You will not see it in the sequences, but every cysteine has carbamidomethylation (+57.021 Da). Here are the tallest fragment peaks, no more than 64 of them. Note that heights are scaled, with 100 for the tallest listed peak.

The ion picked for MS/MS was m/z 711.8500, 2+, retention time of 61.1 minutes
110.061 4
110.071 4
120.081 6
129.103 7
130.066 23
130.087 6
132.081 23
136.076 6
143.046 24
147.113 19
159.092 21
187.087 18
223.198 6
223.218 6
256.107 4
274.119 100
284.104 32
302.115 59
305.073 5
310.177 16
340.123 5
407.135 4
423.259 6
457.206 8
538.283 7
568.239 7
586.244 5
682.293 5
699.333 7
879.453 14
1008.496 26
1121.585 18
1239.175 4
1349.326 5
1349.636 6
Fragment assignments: 129.103 [y1-H2O], 130.087 [y1-NH3], 136.076 [imm. Y], 147.113 [y1], 159.092 [imm. W], 274.119 [a2], 284.104 [b2-H2O], 302.115 [b2], 310.177 [y2], 423.259 [y3], 457.206 [internal NNLD], 538.283 [y4], 879.453 [y7], 1008.496 [y8], 1121.585 [y9]
Rank 1: DWIENNLDIYK
Estimated confidence: 99%
Alternative assignments: nothing close
Modifications: none; Formula: C65H95N15O21; Calculated mass: 1421.6827 Da; Error: +1.9 ppm; Cleavages seen: 7 of 10; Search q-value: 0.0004; Protein match: TFIID subunit TAF5 NTD2 domain-containing protein (SMACR_04450, A0A8S8ZYJ8); Neutral mass: 1421.685 Da; Order not shown by the fragments: D1-W2, N5-L7

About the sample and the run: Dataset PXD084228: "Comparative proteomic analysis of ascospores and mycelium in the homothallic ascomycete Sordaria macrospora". Species sampled: Sordaria macrospora. Cleavage enzyme: trypsin. Which instrument and fragmentation? Q Exactive HF and HCD.